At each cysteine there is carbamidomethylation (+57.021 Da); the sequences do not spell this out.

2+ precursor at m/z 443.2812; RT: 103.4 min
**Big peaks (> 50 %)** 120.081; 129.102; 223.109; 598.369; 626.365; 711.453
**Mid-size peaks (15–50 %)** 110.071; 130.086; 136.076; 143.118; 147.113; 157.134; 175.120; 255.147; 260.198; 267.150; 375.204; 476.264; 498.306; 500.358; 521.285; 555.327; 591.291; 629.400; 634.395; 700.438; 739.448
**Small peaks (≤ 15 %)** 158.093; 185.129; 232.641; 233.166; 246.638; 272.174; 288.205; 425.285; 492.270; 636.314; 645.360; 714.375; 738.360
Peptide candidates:
  RLIDGALK (near certain)
Modifications: none; Formula: C39H72N12O11; Matched intensity: 38%; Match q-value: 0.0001; Species: Mycobacterium tuberculosis
Peak labels: 147.113 -> y1 | 260.198 -> y2 | 498.306 -> b4 | 555.327 -> b5 | 626.365 -> b6 | 739.448 -> b7 | 129.102 -> y1-H2O | 130.086 -> y1-NH3 | 598.369 -> a6 | 711.453 -> a7

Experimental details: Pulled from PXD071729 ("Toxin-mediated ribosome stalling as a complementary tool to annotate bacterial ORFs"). The sample under study is from Mycobacterium tuberculosis H37Rv. Protein cleavage by trypsin. Recorded on Orbitrap Eclipse.